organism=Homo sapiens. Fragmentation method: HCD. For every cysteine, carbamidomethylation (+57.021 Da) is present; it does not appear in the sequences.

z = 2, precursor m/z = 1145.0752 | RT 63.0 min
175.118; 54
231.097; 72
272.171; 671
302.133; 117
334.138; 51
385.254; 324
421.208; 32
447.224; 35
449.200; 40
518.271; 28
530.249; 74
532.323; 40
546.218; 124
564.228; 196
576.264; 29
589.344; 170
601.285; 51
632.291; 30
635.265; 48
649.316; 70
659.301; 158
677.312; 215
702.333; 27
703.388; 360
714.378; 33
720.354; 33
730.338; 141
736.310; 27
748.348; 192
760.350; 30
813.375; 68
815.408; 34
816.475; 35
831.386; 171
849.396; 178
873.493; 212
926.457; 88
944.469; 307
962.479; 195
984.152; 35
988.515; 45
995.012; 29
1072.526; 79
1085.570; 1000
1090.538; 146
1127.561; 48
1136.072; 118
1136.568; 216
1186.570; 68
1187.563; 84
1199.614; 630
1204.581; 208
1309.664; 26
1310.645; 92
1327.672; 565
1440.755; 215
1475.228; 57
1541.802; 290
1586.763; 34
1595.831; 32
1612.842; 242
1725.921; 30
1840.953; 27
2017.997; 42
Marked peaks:
1085.570: y10
272.171: y2
1199.614: y11
1327.672: y12
703.388: y6
385.254: y3
944.469: b9-H2O
1541.802: y14
1612.842: y15
1136.568: parent-NH3++
677.312: b6
1440.755: y13
873.493: y8
1204.581: b11
564.228: b5
962.479: b9
748.348: b7
849.396: b8
831.386: b8-H2O
589.344: y5
659.301: b6-H2O
1090.538: b10
730.338: b7-H2O
546.218: b5-H2O
1136.072: parent-H2O++
302.133: b3
1310.645: y12-NH3
1187.563: b11-NH3
1072.526: b10-H2O
231.097: b2
649.316: a6
1186.570: b11-H2O
175.118: y1
334.138: int AFD
988.515: y9
2017.997: b19
532.323: y4
449.200: b4
447.224: int AFDI
816.475: y7
1586.763: b15
720.354: a7
421.208: a4
1725.921: y16
1840.953: y17
1309.664: y12-H2O
Sequence: TEAFDIATLQNPDGINGFLPR
Est. probability: 50%
Runners-up: TEAFDIATLQNPDGINGFIPR - 50%
The I/L forms fit the peaks equally well.